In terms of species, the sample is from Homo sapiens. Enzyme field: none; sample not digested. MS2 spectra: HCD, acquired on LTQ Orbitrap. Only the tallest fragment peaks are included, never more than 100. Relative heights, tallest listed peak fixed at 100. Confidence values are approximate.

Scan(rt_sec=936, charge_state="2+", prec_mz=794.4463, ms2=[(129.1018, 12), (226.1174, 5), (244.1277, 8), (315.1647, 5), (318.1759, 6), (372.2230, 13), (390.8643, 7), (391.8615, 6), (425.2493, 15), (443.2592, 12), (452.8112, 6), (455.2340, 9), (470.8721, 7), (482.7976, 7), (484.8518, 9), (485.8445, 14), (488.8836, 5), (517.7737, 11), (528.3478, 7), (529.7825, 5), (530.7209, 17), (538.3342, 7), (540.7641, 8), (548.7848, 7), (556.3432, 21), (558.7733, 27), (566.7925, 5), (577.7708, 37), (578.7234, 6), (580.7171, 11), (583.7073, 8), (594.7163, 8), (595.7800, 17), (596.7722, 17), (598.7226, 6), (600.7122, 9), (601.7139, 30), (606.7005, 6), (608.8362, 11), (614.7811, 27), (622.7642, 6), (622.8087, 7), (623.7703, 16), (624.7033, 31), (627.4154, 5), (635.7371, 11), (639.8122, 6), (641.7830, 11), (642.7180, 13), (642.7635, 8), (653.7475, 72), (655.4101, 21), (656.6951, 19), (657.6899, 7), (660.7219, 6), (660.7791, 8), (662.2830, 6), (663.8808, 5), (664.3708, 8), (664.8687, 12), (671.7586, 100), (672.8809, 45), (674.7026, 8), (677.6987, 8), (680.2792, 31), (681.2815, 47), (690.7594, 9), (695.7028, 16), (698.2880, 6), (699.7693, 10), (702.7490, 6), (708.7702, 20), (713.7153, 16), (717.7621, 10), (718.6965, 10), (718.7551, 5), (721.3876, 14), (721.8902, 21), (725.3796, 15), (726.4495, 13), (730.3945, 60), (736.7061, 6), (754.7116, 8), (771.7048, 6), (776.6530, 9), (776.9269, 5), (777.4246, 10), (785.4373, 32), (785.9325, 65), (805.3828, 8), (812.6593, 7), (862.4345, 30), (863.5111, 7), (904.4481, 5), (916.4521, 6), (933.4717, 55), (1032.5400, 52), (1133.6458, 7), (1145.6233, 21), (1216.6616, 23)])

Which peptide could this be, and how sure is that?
{"KDKAIVAHNRHGNK": "99%"}

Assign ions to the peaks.
y3: 318.1759
y4: 455.2340
y6: 725.3796
y7: 862.4345
y8: 933.4717
y9: 1032.5400
y10: 1145.6233
y11: 1216.6616
y11++: 608.8362
y12++: 672.8809
y13++: 730.3945
b2: 244.1277
b3: 372.2230
b4: 443.2592
b5: 556.3432
b6: 655.4101
b7: 726.4495
b8: 863.5111
b10: 1133.6458
b12++: 664.3708
b13++: 721.3876
y1-H2O: 129.1018
y8-NH3: 916.4521
b2-H2O: 226.1174
b4-H2O: 425.2493
b5-H2O: 538.3342
a5: 528.3478
a6: 627.4154
prec-H2O++: 785.4373
prec-NH3++: 785.9325
internal DKA: 315.1647
b12++ M+1: 664.8687
b13++ M+1: 721.8902

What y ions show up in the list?
y3, y4, y6, y7, y8, y9, y10, y11, y12 and y13.

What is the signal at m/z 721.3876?
The signal at m/z 721.3876 corresponds to b13++, namely the first 13 residues (KDKAIVAHNRHGN), charge 2+.